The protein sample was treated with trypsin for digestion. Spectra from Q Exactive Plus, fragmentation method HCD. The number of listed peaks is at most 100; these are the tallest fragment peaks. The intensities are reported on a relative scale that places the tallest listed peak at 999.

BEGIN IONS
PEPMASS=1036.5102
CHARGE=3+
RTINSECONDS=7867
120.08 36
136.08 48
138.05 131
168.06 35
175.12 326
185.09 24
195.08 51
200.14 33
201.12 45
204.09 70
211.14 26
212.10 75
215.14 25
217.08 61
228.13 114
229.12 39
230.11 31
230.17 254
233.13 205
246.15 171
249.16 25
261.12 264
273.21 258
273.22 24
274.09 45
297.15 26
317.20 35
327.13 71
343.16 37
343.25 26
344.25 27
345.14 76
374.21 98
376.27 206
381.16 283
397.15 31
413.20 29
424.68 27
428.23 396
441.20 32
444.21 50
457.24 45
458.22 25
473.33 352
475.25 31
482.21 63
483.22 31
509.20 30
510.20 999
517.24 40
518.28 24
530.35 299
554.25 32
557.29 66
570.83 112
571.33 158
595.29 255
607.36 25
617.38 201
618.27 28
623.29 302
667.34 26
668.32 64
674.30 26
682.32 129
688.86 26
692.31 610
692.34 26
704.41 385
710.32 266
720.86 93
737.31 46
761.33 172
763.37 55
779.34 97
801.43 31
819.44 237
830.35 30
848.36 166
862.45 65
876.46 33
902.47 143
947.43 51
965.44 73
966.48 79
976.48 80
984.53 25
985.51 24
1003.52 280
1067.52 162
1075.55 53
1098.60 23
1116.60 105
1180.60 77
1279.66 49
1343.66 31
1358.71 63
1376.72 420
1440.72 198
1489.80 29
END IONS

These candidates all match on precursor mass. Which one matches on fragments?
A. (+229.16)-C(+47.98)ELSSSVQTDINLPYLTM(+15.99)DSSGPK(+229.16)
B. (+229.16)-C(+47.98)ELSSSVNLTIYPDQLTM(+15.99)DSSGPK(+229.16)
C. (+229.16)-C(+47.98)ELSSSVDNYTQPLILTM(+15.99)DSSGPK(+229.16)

Best fit: A
A count of matched b and y ions gives 16 for A, 13 for B and 13 for C.

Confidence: fairly high, 90%
Peak annotations: 136.08 [Y immonium], 200.14 [int(VQ-CO)], 201.12 [int(LS)], 211.14 [int(LP)], 212.10 [int(QT-H2O)], 215.14 [int(LT)], 217.08 [int(TD)], 228.13 [int(VQ)], 229.12 [int(DI)], 230.11 [int(QT)], 230.17 [tag ion], 233.13 [int(PY-CO)], 261.12 [int(PY)], 327.13 [int(QTD-H2O)], 343.16 [int(DIN)], 345.14 [int(QTD)], 374.21 [int(LPY)], 376.27 [y1], 381.16 [b1], 444.21 [int(VQTD)], 458.22 [int(QTDI)], 473.33 [y2], 475.25 [int(PYLT)], 482.21 [a2], 510.20 [b2], 530.35 [y3], 595.29 [a3], 617.38 [y4], 623.29 [b3], 682.32 [a4], 688.86 [y11-CH4SO^2+], 692.31 [b4-H2O], 704.41 [y5], 710.32 [b4], 720.86 [y11^2+], 737.31 [int(PYLTM(+15.99)D)], 779.34 [b5-H2O], 801.43 [y6-H2O], 819.44 [y6], 902.47 [y7-CH4SO], 965.44 [b7-H2O], 966.48 [y7], 1003.52 [y8-CH4SO], 1067.52 [y8], 1116.60 [y9-CH4SO], 1180.60 [y9], 1279.66 [y10-CH4SO], 1343.66 [y10], 1376.72 [y11-CH4SO], 1440.72 [y11], 1489.80 [y12-CH4SO]